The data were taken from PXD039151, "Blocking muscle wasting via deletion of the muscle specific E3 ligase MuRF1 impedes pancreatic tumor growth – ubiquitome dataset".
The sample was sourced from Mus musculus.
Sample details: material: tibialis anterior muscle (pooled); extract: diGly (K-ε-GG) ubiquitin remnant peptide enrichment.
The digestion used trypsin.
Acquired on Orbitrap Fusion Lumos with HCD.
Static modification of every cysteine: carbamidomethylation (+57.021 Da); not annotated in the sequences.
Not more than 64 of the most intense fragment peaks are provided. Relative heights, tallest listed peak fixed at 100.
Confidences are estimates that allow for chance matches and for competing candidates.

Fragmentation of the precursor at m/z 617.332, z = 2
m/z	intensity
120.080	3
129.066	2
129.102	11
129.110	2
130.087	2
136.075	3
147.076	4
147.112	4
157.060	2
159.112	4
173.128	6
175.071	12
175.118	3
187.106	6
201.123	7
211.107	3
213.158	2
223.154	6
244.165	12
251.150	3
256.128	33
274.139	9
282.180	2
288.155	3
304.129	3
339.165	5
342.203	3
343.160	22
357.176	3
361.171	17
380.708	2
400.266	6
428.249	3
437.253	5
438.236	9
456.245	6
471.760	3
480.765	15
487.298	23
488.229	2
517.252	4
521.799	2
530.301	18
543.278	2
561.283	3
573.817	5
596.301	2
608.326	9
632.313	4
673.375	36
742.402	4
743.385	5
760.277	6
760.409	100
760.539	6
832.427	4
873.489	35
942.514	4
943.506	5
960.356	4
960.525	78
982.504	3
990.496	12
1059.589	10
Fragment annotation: 147.112 y1, 244.165 y2, 400.266 y3, 487.298 y4, 673.375 y5, 760.409 y6, 380.708 y6^2+, 873.489 y7, 437.253 y7^2+, 960.525 y8, 480.765 y8^2+, 1059.589 y9, 530.301 y9^2+, 573.817 y10^2+, 175.071 b2, 274.139 b3, 361.171 b4, 561.283 b6, 990.496 b9, 129.102 y1-H2O, 130.087 y1-NH3, 742.402 y6-H2O, 743.385 y6-NH3, 428.249 y7-H2O^2+, 942.514 y8-H2O, 943.506 y8-NH3, 471.760 y8-H2O^2+, 157.060 b2-H2O, 256.128 b3-H2O, 343.160 b4-H2O, 456.245 b5-H2O, 543.278 b6-H2O, 147.076 a2, 608.326 p-H2O^2+, 159.112 int SV-CO, 173.128 int SL-CO, 187.106 int SV, 201.123 int SL, 288.155 int SLS, 517.252 int SWSR
Suggested sequence: SSVSLSWSRPK
Est. probability: 99%
PTMs: none
Elemental formula: C54H88N16O17
Explained intensity: 86%
Backbone bonds with an ion: 10 of 10
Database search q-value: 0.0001
From protein: Titin (Ttn, A2ASS6)
Protein positions: 32133-32143
Protein's organism: Mus musculus
Precursor neutral mass: 1232.649 Da
Order not fixed by the main ion series: none